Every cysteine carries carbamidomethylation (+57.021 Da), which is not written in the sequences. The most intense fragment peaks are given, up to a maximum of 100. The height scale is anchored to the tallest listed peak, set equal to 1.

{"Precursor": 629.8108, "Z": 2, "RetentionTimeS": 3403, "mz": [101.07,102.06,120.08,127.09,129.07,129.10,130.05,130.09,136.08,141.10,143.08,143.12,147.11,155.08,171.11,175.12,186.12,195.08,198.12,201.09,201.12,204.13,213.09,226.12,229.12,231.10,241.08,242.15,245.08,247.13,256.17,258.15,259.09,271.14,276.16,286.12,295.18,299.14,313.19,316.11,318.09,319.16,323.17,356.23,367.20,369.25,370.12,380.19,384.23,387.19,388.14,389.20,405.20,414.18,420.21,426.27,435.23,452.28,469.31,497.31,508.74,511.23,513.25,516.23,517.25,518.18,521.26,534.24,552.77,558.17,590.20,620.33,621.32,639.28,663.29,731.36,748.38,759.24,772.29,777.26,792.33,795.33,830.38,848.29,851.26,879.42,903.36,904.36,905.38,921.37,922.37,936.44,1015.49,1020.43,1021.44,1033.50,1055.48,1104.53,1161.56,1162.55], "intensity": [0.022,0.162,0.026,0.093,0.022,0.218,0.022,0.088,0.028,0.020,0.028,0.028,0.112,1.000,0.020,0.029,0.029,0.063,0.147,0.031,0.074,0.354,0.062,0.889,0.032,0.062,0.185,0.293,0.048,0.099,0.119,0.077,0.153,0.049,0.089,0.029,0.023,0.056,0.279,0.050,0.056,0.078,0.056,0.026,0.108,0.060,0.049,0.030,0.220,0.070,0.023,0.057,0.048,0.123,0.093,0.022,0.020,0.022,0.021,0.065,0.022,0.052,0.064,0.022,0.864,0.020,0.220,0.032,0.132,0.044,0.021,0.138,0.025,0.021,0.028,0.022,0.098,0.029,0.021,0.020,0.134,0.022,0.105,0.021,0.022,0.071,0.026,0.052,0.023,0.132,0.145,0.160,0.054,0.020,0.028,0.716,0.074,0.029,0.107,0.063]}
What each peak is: y1 147.11; y2 204.13; y3 319.16; y4 420.21; y5 521.26; y6 620.33; y7 748.38; y8 879.42; y9 936.44; y10 1033.50; y10++ 517.25; y11 1104.53; y11++ 552.77; y12 1161.56; b2 155.08; b3 226.12; b4 323.17; b5 380.19; b6 511.23; b11 1055.48; y1-H2O 129.10; y1-NH3 130.09; y2-H2O 186.12; y7-NH3 731.36; y10-H2O 1015.49; y10-NH3++ 508.74; a2 127.09; a3 198.12; a4 295.18; int. GA 129.07; int. VT 201.12; int. PGM 286.12; int. PGMQ 414.18; int. PGMQV 513.25; Q immonium 101.07
Peptide matches:
#1 PGAPGMQVTTDGK	0.99
Theoretical neutral mass: 1257.6023 Da
Precursor mass error: +3.7 ppm
Explained intensity: 61%
Cleavages seen: 12 of 12
Species: Homo sapiens
Order not shown by the fragments: none

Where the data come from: Biological source: Homo sapiens. Recorded for this sample: method: Q Exactive, LC-MS/MS. Fragmented by HCD.